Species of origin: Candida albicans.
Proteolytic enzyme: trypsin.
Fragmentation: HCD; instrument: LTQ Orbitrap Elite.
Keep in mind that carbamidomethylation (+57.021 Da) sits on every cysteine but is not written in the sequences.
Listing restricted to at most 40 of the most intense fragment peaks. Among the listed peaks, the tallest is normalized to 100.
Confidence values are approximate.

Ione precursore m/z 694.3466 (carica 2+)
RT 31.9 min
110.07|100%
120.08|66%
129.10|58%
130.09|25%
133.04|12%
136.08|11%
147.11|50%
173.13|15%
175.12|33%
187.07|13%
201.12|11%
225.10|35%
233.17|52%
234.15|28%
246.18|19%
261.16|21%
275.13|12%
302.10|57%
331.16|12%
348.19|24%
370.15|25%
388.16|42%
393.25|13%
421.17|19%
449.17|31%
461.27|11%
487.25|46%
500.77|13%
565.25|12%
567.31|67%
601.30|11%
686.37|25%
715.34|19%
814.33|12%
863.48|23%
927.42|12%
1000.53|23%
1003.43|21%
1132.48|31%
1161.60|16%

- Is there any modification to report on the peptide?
  No reportable modification.

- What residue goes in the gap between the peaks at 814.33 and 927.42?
  For a gap of 113.09, the match is leucine or isoleucine (L/I), with residue mass 113.08.

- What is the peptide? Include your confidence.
  SYHHGTMLLNSK, probability 0.99

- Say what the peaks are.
  110.07 → Imm-H
129.10 → y1-H2O
130.09 → y1-NH3
136.08 → Imm-Y
147.11 → y1
234.15 → y2
331.16 → y3-NH3
348.19 → y3
370.15 → b3-H2O
388.16 → b3
461.27 → y4
500.77 → y9^2+
814.33 → b7
863.48 → y8
927.42 → b8
1000.53 → y9

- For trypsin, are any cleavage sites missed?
  None.

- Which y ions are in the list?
  y1, y2, y3, y4, y8 and y9.